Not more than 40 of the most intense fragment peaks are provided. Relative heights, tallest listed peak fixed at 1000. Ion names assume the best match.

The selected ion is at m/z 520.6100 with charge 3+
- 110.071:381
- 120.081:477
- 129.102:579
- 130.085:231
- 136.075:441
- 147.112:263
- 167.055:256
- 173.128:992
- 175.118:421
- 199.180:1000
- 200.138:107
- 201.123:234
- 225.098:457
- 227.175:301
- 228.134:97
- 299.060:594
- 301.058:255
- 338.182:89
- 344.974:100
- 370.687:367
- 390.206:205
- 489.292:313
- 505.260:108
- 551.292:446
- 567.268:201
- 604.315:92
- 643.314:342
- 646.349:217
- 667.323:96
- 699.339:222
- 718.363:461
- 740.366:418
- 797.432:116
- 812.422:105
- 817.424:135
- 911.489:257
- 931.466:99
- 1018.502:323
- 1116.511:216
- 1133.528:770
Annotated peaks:
y_1 175.118
a_2 199.180
b_2 227.175
y_3 489.292
y_9++ 567.268
y_4 604.315
y_11++ 667.323
y_5 718.363
y_6 817.424
y_7 931.466
y_8 1018.502
y_9-NH3 1116.511
y_9 1133.528
Sequence: ILTVDSNVNDWKR
Assignment confidence: 99%
Modified residues: none; Chemical formula: C68H110N20O22; Explained intensity: 35%; Bonds covered: 9 of 12; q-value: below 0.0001; Protein: [NU+] prion formation protein 1 (NEW1, Q08972); Location: 514-526; Species: Saccharomyces cerevisiae; Observed mass: 1558.808 Da; Order taken from the database: T3-V4, W11-K12

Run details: The analysed material came from Saccharomyces cerevisiae. Experimental condition: material: whole cell lysate, affinity pulldown eluate; medium: YPD; time: mid-exponential phase. The proteins had been digested by trypsin. Source instrument: Q Exactive.